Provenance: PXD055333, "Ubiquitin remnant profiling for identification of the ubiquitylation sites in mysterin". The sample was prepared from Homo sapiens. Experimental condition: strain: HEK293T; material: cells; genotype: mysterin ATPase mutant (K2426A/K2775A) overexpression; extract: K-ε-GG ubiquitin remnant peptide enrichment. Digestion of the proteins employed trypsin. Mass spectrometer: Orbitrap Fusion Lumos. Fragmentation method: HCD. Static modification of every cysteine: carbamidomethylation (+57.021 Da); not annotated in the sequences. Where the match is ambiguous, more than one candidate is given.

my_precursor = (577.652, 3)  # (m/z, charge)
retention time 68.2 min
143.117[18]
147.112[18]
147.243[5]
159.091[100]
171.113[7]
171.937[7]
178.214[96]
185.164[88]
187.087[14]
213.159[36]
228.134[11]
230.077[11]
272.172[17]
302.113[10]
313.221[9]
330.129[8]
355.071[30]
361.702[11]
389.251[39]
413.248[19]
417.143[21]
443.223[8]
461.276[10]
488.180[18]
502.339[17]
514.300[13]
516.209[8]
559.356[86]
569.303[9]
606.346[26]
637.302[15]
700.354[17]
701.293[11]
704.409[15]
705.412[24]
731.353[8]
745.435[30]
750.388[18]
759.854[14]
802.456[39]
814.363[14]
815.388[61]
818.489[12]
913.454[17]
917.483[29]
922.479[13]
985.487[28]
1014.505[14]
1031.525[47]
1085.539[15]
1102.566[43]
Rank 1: HK[GG]DAAIYLVTSLASK
Confidence: strong, 90%
Elemental formula: C77H127N21O24
Calculated mass: 1729.9363 Da
Bond coverage: 6 of 14
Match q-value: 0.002
Precursor neutral mass: 1729.934 Da
Stretches of unproven order: H1-A5, T10-S14
Fragment matches:
143.117[18] ?
147.112[18] y1
147.243[5] ?
159.091[100] ?
171.113[7] ?
171.937[7] ?
178.214[96] ?
185.164[88] ?
187.087[14] ?
213.159[36] ?
228.134[11] ?
230.077[11] ?
272.172[17] ?
302.113[10] ?
313.221[9] ?
330.129[8] ?
355.071[30] ?
361.702[11] ?
389.251[39] ?
413.248[19] ?
417.143[21] ?
443.223[8] ?
461.276[10] ?
488.180[18] ?
502.339[17] ?
514.300[13] ?
516.209[8] ?
559.356[86] ?
569.303[9] ?
606.346[26] y6
637.302[15] b5
700.354[17] ?
701.293[11] ?
704.409[15] ?
705.412[24] y7
731.353[8] ?
745.435[30] ?
750.388[18] b6
759.854[14] ?
802.456[39] ?
814.363[14] ?
815.388[61] ?
818.489[12] y8
913.454[17] b7
917.483[29] ?
922.479[13] ?
985.487[28] ?
1014.505[14] ?
1031.525[47] ?
1085.539[15] ?
1102.566[43] ?